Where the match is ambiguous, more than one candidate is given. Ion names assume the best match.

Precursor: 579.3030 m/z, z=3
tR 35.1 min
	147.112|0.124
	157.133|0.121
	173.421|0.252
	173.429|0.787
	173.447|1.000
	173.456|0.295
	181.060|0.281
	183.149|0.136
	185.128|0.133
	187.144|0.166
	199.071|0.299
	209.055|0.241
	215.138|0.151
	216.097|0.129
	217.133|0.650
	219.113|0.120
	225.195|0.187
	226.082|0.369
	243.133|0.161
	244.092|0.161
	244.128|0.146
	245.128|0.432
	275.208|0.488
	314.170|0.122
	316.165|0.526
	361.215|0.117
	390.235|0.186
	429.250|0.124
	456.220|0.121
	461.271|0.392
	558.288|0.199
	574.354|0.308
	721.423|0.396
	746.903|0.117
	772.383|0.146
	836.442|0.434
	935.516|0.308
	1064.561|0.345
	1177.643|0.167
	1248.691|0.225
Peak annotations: 147.112 y1, 275.208 y2, 390.235 y3, 461.271 y4, 574.354 y5, 721.423 y6, 361.215 y6 2+, 836.442 y7, 935.516 y8, 1064.561 y9, 1177.643 y10, 1248.691 y11, 746.903 y13 2+, 244.092 b2, 226.082 b2-H2O, 216.097 a2, 314.170 int ALE, 316.165 int PFA, 429.250 int PFAL, 558.288 int PFALE
Suggested sequence: ENPFALEVDFLADKK
P(correct): 0.99
Calculated monoisotopic mass: 1734.8829 Da
Error: +2.5 ppm
Intensity explained: 47%
From protein: DNA-directed RNA polymerase subunit beta' (rpoC, Q18CF3)
Position in protein: 576-590
Observed mass: 1734.887 Da

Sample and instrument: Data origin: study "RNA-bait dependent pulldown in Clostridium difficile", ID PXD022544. This sample is of Clostridioides difficile 630 origin. Bait RNAs coupled to adaptor-biotin streptavidin Dynabeads M-270; lysate applied, washed, eluted with LDS sample buffer; LC-MS/MS on Orbitrap Fusion. Conditions of this sample: strain: 630; material: cell lysate; extract: RNA-bait pull-down eluate (streptavidin beads). The protease used was trypsin. The peptide ions were fragmented by HCD; the mass spectrometer was Orbitrap Fusion.